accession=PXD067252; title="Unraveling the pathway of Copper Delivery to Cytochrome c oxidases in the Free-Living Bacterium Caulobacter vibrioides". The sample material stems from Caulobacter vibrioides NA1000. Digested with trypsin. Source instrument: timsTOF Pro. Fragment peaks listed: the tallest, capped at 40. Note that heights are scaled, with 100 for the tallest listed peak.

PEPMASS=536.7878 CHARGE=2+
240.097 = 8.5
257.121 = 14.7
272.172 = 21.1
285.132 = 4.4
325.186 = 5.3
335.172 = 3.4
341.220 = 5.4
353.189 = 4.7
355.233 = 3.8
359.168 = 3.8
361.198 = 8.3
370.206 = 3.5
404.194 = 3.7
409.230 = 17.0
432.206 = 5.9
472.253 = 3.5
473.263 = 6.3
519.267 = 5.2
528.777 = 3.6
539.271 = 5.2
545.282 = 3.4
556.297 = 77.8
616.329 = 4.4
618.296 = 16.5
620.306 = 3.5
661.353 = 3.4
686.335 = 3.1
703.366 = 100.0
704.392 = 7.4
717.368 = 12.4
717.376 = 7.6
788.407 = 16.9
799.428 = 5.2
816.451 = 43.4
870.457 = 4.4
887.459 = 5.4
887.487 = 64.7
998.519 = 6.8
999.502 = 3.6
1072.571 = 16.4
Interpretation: GQALFFHPR
Probability: 0.99
PTMs: none; Elemental formula: C51H73N15O11; Monoisotopic mass: 1071.5614 Da; Precursor mass error: -0.3 ppm; Bond coverage: 6 of 8; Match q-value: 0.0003; Protein match: Anti-anti sigma factor/receiver protein PhyR (phyR, A0A0H3CBZ6); Residues: 252-260; Taxon: Caulobacter vibrioides; Termini: one end was not made by the enzyme; Stretches of unproven order: G1-Q2, P8-R9
Annotation:
240.097 = 8.5 b3-NH3+
257.121 = 14.7 b3+
272.172 = 21.1 y2+
285.132 = 4.4 internal FH
325.186 = 5.3 ?
335.172 = 3.4 ?
341.220 = 5.4 ?
353.189 = 4.7 ?
355.233 = 3.8 ?
359.168 = 3.8 ?
361.198 = 8.3 ?
370.206 = 3.5 b4+
404.194 = 3.7 ?
409.230 = 17.0 y3+
432.206 = 5.9 ?
472.253 = 3.5 ?
473.263 = 6.3 ?
519.267 = 5.2 ?
528.777 = 3.6 ?
539.271 = 5.2 y4-NH3+
545.282 = 3.4 internal LFFH
556.297 = 77.8 y4+
616.329 = 4.4 ?
618.296 = 16.5 ?
620.306 = 3.5 ?
661.353 = 3.4 ?
686.335 = 3.1 y5-NH3+
703.366 = 100.0 y5+
704.392 = 7.4 ?
717.368 = 12.4 ?
717.376 = 7.6 ?
788.407 = 16.9 ?
799.428 = 5.2 y6-NH3+
816.451 = 43.4 y6+
870.457 = 4.4 y7-NH3+
887.459 = 5.4 ?
887.487 = 64.7 y7+
998.519 = 6.8 y8-NH3+
999.502 = 3.6 ?
1072.571 = 16.4 prec+